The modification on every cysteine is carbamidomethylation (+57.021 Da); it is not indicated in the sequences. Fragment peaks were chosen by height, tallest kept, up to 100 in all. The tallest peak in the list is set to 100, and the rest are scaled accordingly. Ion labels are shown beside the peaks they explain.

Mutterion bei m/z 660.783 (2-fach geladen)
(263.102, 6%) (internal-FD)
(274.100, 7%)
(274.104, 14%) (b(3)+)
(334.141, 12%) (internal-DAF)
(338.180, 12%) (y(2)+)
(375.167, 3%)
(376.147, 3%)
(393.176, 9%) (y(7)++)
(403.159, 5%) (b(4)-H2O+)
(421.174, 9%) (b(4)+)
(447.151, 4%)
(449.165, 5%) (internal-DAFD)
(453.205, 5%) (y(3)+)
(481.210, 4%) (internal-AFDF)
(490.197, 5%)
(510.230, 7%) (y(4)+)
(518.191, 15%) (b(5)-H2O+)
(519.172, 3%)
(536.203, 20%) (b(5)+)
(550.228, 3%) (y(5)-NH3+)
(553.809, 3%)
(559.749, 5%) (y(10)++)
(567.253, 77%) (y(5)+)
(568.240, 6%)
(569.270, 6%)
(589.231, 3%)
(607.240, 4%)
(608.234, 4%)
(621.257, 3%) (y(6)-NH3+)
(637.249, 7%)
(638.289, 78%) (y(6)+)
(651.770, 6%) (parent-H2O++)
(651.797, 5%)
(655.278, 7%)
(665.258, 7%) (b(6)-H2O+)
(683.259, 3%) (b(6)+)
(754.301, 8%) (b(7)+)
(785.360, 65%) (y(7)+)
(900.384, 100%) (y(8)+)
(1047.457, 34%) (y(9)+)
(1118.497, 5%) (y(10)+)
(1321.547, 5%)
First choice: SDAFDFAGGDYR
Estimated confidence: confident
Modified residues: none; Elemental formula: C58H77N15O21; Explained intensity: 87%; Cleavages seen: 9 of 11; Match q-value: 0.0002; Order not shown by the fragments: S1-D2, Y11-R12

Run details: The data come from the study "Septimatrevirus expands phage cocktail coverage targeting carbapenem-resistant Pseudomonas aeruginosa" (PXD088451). Protein digestion was performed with trypsin. The instrument in this experiment was timsTOF HT.